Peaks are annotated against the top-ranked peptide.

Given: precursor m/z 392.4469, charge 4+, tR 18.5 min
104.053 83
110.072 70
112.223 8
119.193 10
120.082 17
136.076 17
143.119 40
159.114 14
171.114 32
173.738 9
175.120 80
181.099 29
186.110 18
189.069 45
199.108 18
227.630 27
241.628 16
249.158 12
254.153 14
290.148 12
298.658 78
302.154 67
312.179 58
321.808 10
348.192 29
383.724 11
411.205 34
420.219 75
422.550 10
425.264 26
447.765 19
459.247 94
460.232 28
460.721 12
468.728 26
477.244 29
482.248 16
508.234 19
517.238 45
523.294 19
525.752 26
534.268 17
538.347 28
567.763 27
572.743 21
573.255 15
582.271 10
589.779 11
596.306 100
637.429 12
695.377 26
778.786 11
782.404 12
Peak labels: 104.053 imm M, 110.072 imm H, 120.082 imm F, 143.119 internal GI-28, 171.114 internal GI, 175.120 y1, 181.099 internal PT-18, 189.069 b2, 199.108 internal PT, 290.148 y4-17(2+), 298.658 y4(2+), 302.154 b3, 312.179 y2, 348.192 y5(2+), 420.219 y7(2+), 422.550 y11(3+), 459.247 y3, 460.232 y12(3+), 468.728 y8-17(2+), 477.244 y8(2+), 482.248 b5-18, 525.752 y9-17(2+), 534.268 y9(2+), 596.306 y4, 695.377 y5, 782.404 y6
Rank 1: MGIPTNNGSVHFHR (confident, 99%)
Formula: C67H103N23O19S | Monoisotopic mass: 1565.7521 Da | Mass error: +4.1 ppm | Matched intensity: 70% | Neutral mass: 1565.758 Da | Order taken from the database: M1-G2, P4-T5

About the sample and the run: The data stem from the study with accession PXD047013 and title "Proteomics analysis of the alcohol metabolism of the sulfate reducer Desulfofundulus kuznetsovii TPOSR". The specimen is from Desulfofundulus sp. TPOSR. Sample details: strain: TPOSR (DSM 110707); genome: GCF_011393055.1; material: cells; treatment: lactate (20 mM) as electron donor; time: mid-exponential phase. Proteins were subjected to digestion with trypsin. MS/MS on Orbitrap Exploris 480, fragmentation by HCD.